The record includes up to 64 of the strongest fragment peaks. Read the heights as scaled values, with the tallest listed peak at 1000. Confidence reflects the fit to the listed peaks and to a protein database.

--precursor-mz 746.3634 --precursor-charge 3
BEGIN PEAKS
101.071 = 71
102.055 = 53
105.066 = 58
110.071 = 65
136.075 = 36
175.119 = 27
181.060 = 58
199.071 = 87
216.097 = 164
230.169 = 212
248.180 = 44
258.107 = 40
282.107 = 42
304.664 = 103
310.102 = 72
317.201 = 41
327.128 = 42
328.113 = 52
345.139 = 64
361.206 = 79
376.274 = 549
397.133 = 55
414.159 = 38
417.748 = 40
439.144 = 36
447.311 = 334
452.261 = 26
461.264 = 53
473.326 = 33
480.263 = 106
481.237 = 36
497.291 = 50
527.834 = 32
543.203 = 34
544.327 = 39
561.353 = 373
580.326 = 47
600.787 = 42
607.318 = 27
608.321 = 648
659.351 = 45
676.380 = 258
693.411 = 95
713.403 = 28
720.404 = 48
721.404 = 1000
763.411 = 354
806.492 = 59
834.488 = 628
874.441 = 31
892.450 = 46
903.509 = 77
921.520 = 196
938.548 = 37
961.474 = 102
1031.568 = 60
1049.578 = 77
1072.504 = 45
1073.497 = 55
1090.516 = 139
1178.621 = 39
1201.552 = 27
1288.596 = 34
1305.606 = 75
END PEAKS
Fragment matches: 101.071 is immonium Q, 102.055 is immonium E, 136.075 is immonium Y, 216.097 is internal SQ, 230.169 is cleaved tag, 258.107 is internal QE, 317.201 is b1+, 327.128 is internal SQE-H2O, 345.139 is internal SQE, 376.274 is y1+, 447.311 is y2+, 480.263 is b2+, 481.237 is y7-H3PO4++, 544.327 is y3-NH3+, 561.353 is y3+, 580.326 is a3+, 608.321 is b3+, 659.351 is y4-NH3+, 676.380 is y4+, 693.411 is a4+, 721.404 is b4+, 763.411 is y5+, 806.492 is a5+, 834.488 is b5+, 874.441 is y6-H2O+, 892.450 is y6+, 903.509 is b6-H2O+, 921.520 is b6+, 961.474 is y7-H3PO4+, 1031.568 is b7-H2O+, 1049.578 is b7+, 1090.516 is y8-H3PO4+, 1178.621 is b8+, 1305.606 is y10-H3PO4+
Peptide: [TMT6plex]-SYQLISQES[Phospho]ESDNAK[TMT6plex] - 99%
PTMs: a TMT 6/10/11-plex tag on the N-terminus, phosphorylation on S9 and a TMT 6/10/11-plex tag on K15
Formula: C86[13C]8H152N21[15N]2O37P
Calculated monoisotopic mass: 2236.0666 Da
Mass error: +0.8 ppm
Share of listed intensity explained: 81%
Backbone bonds with an ion: 14 of 14
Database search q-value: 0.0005
Protein match: Solute carrier family 1 member 3a isoform X1 (slc1a3a, A0A8M3ARW5)
Residues: 515-529
Precursor neutral mass: 2236.068 Da

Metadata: Taxon: Danio rerio. The proteins underwent trypsin digestion. Spectra were recorded on Q Exactive Plus using HCD fragmentation.